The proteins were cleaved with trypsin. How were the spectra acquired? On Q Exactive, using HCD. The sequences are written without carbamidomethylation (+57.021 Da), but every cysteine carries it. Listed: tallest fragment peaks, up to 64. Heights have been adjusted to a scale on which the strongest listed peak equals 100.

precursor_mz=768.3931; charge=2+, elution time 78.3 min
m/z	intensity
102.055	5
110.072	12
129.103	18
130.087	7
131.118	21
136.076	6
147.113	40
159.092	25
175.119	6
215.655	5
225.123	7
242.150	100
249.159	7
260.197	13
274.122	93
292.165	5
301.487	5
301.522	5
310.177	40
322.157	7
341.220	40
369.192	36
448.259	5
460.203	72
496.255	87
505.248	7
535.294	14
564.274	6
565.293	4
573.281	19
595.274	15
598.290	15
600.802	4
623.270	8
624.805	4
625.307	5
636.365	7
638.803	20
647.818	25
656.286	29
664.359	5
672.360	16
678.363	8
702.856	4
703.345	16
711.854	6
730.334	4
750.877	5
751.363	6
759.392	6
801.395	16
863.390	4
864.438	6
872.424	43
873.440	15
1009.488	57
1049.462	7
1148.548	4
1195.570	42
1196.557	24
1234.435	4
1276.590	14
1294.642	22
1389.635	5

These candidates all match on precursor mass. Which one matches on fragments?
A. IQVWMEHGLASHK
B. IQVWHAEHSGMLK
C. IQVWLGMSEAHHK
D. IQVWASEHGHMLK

B fits best. Matched fragment ions of the b and y series: 10 for A, 21 for B, 10 for C and 14 for D.

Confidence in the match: 0.99
Explained peaks: 147.113 (y1), 260.197 (y2), 448.259 (y4), 535.294 (y5), 672.360 (y6), 801.395 (y7), 872.424 (y8), 1009.488 (y9), 505.248 (y9^2), 1195.570 (y10), 598.290 (y10^2), 1294.642 (y11), 647.818 (y11^2), 711.854 (y12^2), 242.150 (b2), 341.220 (b3), 664.359 (b5), 864.438 (b7), 573.281 (b10^2), 1276.590 (b11), 638.803 (b11^2), 129.103 (y1-H2O), 130.087 (y1-NH3), 702.856 (y12-H2O^2), 703.345 (y12-NH3^2), 225.123 (b2-NH3), 564.274 (b10-H2O^2), 636.365 (a5), 759.392 (p-H2O^2), 102.055 (immonium E), 110.072 (immonium H), 159.092 (immonium W)